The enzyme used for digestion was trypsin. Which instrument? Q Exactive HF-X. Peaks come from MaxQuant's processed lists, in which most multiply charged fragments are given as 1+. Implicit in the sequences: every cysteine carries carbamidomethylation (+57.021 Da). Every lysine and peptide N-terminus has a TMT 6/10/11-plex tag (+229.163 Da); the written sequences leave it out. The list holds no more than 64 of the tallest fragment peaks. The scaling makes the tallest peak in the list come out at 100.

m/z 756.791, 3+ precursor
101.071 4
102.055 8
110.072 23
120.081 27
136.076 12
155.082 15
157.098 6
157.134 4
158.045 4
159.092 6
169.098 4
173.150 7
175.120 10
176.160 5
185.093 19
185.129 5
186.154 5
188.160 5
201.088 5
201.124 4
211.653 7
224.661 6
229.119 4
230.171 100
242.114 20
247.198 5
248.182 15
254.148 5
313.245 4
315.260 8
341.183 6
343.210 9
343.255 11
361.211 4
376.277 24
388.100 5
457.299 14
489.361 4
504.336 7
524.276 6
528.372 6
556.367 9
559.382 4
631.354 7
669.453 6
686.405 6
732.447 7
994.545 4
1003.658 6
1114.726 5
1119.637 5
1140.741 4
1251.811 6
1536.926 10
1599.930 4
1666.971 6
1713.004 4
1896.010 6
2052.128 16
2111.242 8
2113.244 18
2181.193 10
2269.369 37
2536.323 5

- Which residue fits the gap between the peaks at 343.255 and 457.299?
  The two peaks differ by 114.044; this matches asparagine (N), residue mass 114.043.

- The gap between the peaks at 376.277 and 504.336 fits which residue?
  Gap of 128.059 observed, consistent with residue mass 128.059 for glutamine (Q).

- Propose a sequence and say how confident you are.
  * LNVIFTKFDEVQK (0.99)

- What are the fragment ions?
  101.071 -> imm. Q | 102.055 -> imm. E | 120.081 -> imm. F | 230.171 -> whole tag | 315.260 -> a1 | 343.255 -> b1 | 376.277 -> y1 | 457.299 -> b2 | 504.336 -> y2 | 528.372 -> a3 | 556.367 -> b3 | 669.453 -> b4 | 732.447 -> y4 | 994.545 -> y6 | 1536.926 -> b9 | 1599.930 -> y9 | 1713.004 -> y10

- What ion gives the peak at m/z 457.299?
  m/z 457.299 is identified as b2, representing the first 2 residues (LN), charge 1+.

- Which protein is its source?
  CLIP-associating protein 1 (CLASP1, Q7Z460), residues 216 to 228.

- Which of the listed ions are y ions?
  y1, y2, y4, y6, y9 and y10.